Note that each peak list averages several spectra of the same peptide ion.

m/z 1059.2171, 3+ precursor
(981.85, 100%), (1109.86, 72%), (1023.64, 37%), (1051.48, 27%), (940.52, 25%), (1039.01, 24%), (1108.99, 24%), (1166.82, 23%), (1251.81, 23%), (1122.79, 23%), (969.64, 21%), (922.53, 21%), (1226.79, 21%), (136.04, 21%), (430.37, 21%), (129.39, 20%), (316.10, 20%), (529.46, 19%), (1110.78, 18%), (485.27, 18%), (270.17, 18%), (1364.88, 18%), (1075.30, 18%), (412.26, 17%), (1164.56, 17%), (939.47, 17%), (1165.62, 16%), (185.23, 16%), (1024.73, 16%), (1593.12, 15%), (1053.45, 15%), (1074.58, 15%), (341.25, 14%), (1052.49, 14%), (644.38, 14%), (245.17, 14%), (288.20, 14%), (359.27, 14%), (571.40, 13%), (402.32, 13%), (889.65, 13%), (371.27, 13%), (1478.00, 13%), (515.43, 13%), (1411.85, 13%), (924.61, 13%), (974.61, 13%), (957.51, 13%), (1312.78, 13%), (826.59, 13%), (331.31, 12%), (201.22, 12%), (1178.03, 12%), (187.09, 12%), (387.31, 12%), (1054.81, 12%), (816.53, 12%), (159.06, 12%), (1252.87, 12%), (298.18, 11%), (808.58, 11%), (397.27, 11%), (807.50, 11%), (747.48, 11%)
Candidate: SSLAAVDEALAADPSNADLLEVHEELLAAIK
Reliability: 99%
PTMs: none
Matched intensity: 53%
Residues the ladder does not order: S1-L3, E8-A9, P14-S15, N16-A17, H23-L26, L27-A28, A29-K31
What each peak is:
(981.85, 100%) [y18^2], (1109.86, 72%) [y21^2], (1023.64, 37%) [y9], (1051.48, 27%) [none], (940.52, 25%) [none], (1039.01, 24%) [y19^2], (1108.99, 24%) [none], (1166.82, 23%) [y22^2], (1251.81, 23%) [y11], (1122.79, 23%) [y10], (969.64, 21%) [none], (922.53, 21%) [none], (1226.79, 21%) [none], (136.04, 21%) [none], (430.37, 21%) [b5], (129.39, 20%) [none], (316.10, 20%) [none], (529.46, 19%) [b6], (1110.78, 18%) [none], (485.27, 18%) [none], (270.17, 18%) [b3-H2O], (1364.88, 18%) [y12], (1075.30, 18%) [none], (412.26, 17%) [b5-H2O], (1164.56, 17%) [none], (939.47, 17%) [none], (1165.62, 16%) [none], (185.23, 16%) [none], (1024.73, 16%) [y9 iso1], (1593.12, 15%) [y14], (1053.45, 15%) [parent-H2O^3], (1074.58, 15%) [y20^2], (341.25, 14%) [b4-H2O], (1052.49, 14%) [none], (644.38, 14%) [b7], (245.17, 14%) [none], (288.20, 14%) [b3], (359.27, 14%) [b4], (571.40, 13%) [none], (402.32, 13%) [y4 or a5], (889.65, 13%) [y16^2], (371.27, 13%) [none], (1478.00, 13%) [y13], (515.43, 13%) [y5], (1411.85, 13%) [none], (924.61, 13%) [none], (974.61, 13%) [none], (957.51, 13%) [b10], (1312.78, 13%) [none], (826.59, 13%) [b9-H2O], (331.31, 12%) [y3], (201.22, 12%) [none], (1178.03, 12%) [none], (187.09, 12%) [none], (387.31, 12%) [none], (1054.81, 12%) [none], (816.53, 12%) [a9], (159.06, 12%) [none], (1252.87, 12%) [y11 iso1], (298.18, 11%) [none], (808.58, 11%) [none], (397.27, 11%) [none], (807.50, 11%) [none], (747.48, 11%) [none]

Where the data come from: The biological source of the sample is Zea mays. These are HCD spectra. Fragment m/z values are accurate only to about 0.5.